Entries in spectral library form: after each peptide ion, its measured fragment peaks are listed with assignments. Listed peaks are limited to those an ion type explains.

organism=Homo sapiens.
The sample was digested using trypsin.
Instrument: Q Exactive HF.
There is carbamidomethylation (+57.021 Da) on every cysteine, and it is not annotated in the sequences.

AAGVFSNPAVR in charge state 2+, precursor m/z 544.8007
    115.086 25.8 (a2)
    120.081 31.0 (F immonium)
    129.066 9.4 (int(AG))
    143.081 27.6 (b2)
    169.099 5.8 (int(PA))
    171.112 6.8 (int(AV))
    175.119 33.6 (y1)
    200.103 38.8 (b3)
    207.114 5.9 (int(FS-CO))
    212.103 6.2 (int(NP))
    228.135 6.3 (int(AGV))
    235.106 5.5 (int(FS))
    271.176 28.4 (a4)
    274.190 5.2 (y2)
    299.172 10.3 (b4)
    442.272 25.0 (y4)
    556.322 14.1 (y5)
    643.351 56.7 (y6)
    790.421 100.0 (y7)
    889.489 6.5 (y8)
    946.512 32.1 (y9)
Confidence: 90%

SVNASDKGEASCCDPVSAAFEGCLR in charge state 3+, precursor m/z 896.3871
    120.081 10.3 (F immonium)
    133.043 12.1 (C(cam) immonium)
    159.112 44.9 (a2)
    169.134 26.8 (int(PV-CO))
    175.119 14.5 (y1)
    186.088 9.1 (int(NA))
    187.107 24.2 (b2)
    197.128 16.2 (int(PV))
    266.150 10.5 (int(PVS-H2O))
    276.065 7.6 (int(CD))
    284.162 8.2 (int(PVS))
    301.150 14.7 (b3)
    372.188 10.1 (b4)
    436.097 10.8 (int(CCD))
    505.258 30.3 (y4)
    634.303 23.1 (y5)
    781.370 48.5 (y6)
    852.406 50.7 (y7)
    888.407 12.6 (b9)
    923.436 41.8 (y8)
    959.448 10.4 (b10)
    1010.470 100.0 (y9)
    1046.481 11.6 (b11)
    1109.535 16.1 (y10)
    1206.594 46.0 (y11)
    1321.627 8.4 (y12)
    1481.578 27.4 (b14)
Confidence: 99%

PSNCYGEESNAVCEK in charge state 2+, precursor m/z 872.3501
    133.043 14.1 (C(cam) immonium)
    147.113 22.3 (y1)
    157.097 17.0 (a2)
    185.092 25.9 (b2)
    202.082 9.3 (int(SN))
    275.080 16.1 (int(NC))
    276.156 17.2 (y2)
    290.081 12.6 (int(CE))
    299.135 30.6 (b3)
    362.113 9.1 (int(SNC))
    431.171 18.7 (a4)
    436.186 100.0 (y3)
    459.165 31.5 (b4)
    535.253 25.6 (y4)
    594.235 12.2 (a5)
    606.294 17.6 (y5)
    622.233 14.8 (b5)
    720.335 15.5 (y6)
    807.364 36.6 (y7)
    863.839 9.5 (parent-NH3++)
    936.407 28.8 (y8)
    1065.456 12.5 (y9)
    1122.473 89.0 (y10)
    1209.448 16.2 (b11)
    1285.536 46.8 (y11)
    1445.567 14.1 (y12)
    1559.616 10.0 (y13)
    1646.636 15.3 (y14)
Confidence: 99%

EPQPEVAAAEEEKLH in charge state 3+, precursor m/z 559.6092
    110.071 28.1 (H immonium)
    115.087 14.3 (int(AA-CO))
    143.082 17.0 (int(AA))
    156.077 87.0 (y1)
    173.092 11.5 (int(AE-CO))
    199.107 58.5 (a2)
    201.088 15.7 (int(AE))
    201.123 25.3 (int(EV-CO))
    226.119 22.3 (int(PQ))
    227.102 100.0 (b2)
    229.119 23.6 (int(EV))
    242.150 12.6 (int(VAA))
    269.161 27.4 (y2)
    326.172 48.0 (int(PEV))
    337.150 88.0 (b3-H2O)
    383.688 9.3 (y6-H2O++)
    397.259 14.2 (y3)
    428.216 12.0 (y7++)
    441.558 13.6 (y12+++)
    468.247 13.3 (int(PEVAA))
    499.251 23.3 (y9++)
    526.296 17.2 (y4)
    548.781 17.2 (y10++)
    637.338 11.7 (y5-H2O)
    655.342 26.7 (y5)
    784.377 35.5 (y6)
    855.417 40.3 (y7)
    926.455 48.1 (y8)
    997.490 34.5 (y9)
    1096.565 21.9 (y10)
    1322.656 26.1 (y12)
Confidence: 99%